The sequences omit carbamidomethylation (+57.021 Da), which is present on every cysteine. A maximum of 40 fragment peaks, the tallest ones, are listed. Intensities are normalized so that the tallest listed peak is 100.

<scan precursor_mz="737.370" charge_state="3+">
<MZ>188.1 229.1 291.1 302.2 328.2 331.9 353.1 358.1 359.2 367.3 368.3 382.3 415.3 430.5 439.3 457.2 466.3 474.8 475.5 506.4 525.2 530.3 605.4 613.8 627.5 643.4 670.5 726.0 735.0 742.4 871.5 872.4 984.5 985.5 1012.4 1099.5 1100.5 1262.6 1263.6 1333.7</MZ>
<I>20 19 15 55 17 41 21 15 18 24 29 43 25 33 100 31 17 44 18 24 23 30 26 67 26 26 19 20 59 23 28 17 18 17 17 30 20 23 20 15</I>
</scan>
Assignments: y(2) 302.2 | y(3) 415.3 | y(4) 530.3 | y(5) 643.4 | y(6) 742.4 | y(7) 871.5 | y(8) 984.5 | y(9) 1099.5 | y(10) 1262.6 | y(11) 1333.7 | b(3) 353.1 | b(5) 525.2 | b(7)^2+ 382.3 | b(8)^2+ 439.3 | b(9)^2+ 474.8 | b(11)^2+ 613.8 | b(12)^2+ 670.5 | b(13)^2+ 735.0 | b(13)-H2O^2+ 726.0 | a(2) 188.1 | y(7) iso1 872.4 | y(9) iso1 1100.5 | y(10) iso1 1263.6
First choice: NTHATTHNAYDLEVIDIFK(+8) [confident, 99%]
Formula: C92[13C]6H148N24[15N]2O32
Calculated mass: 2209.0895 Da
Precursor neutral mass: 2209.088 Da
Residues the ladder does not order: N1-H3, A4-T5, T6-H7, F18-K19

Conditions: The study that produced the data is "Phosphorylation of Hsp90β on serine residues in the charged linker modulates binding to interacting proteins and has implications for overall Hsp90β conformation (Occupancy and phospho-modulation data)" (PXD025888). The sample was taken from Homo sapiens. Instrument | Orbitrap Fusion. MS2 resolution: low (0.5 m/z tolerance).